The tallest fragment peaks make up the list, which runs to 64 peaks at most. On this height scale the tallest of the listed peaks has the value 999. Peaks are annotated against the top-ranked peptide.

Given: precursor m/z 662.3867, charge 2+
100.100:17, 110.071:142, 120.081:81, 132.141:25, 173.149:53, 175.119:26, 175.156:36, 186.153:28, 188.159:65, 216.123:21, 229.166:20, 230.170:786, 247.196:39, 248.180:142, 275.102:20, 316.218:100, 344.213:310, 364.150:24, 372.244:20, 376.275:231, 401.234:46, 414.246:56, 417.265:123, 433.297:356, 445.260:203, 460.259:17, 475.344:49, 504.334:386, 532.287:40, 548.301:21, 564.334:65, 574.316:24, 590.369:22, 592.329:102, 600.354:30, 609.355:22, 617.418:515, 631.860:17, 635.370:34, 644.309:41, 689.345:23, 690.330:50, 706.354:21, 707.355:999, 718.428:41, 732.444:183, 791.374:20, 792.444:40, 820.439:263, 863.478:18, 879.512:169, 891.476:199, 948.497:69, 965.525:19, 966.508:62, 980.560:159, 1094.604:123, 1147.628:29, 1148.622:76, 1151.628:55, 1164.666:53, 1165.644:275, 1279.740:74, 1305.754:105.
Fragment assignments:
- 376.28: y1
- 433.30: y2
- 504.33: y3
- 617.42: y4
- 732.44: y5
- 879.51: y6
- 980.56: y7
- 344.21: b1
- 445.26: b2
- 592.33: b3
- 707.36: b4
- 820.44: b5
- 891.48: b6
- 948.50: b7
- 574.32: b3-18
- 689.35: b4-18
- 690.33: b4-17
- 316.22: a1
- 417.27: a2
- 564.33: a3
- 792.44: a5
- 863.48: a6
- 364.15: int. TFD
- 120.08: imm. F
- 230.17: whole tag
Candidates:
#1 (tmt)-NTFDIAGK(tmt) (99%)
Chemical formula: C54[13C]8H100N12[15N]2O17; Backbone bonds with an ion: 7 of 7; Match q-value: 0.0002; Protein's organism: Staphylococcus aureus; Measured neutral mass: 1322.759 Da; Order taken from the database: none

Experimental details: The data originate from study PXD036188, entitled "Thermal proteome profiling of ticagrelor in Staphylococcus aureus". The sample was sourced from Staphylococcus aureus. For digestion, trypsin was used. Acquired on Q Exactive.